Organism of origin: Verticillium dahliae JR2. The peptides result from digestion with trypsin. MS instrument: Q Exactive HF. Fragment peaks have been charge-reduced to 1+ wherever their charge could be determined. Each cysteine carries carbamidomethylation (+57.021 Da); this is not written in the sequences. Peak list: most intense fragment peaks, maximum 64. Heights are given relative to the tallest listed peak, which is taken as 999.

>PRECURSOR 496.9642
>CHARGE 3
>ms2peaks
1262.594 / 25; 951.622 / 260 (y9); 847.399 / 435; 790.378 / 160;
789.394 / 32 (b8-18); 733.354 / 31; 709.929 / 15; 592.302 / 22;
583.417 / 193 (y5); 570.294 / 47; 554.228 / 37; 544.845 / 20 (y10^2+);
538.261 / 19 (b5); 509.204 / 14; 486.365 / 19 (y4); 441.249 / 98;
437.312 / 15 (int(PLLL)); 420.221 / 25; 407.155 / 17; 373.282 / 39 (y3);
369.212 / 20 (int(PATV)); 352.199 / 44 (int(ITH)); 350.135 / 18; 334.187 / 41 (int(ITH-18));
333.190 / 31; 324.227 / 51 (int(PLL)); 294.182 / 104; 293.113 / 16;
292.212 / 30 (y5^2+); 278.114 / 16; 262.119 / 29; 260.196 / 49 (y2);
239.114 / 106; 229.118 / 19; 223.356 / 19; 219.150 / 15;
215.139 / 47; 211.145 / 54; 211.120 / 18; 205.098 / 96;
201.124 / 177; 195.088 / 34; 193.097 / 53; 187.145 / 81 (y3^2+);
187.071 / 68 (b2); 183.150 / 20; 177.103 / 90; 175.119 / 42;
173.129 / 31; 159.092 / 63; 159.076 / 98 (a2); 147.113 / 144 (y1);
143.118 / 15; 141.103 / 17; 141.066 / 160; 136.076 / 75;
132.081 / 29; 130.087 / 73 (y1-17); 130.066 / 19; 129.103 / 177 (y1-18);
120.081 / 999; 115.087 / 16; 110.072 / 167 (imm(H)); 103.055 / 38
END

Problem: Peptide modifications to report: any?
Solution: No modification to report.

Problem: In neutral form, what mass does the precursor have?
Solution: M = (m/z − 1.00728) × 3 = 1487.871 Da.

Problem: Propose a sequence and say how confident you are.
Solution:
  ADITHPATVPLLLK, 0.99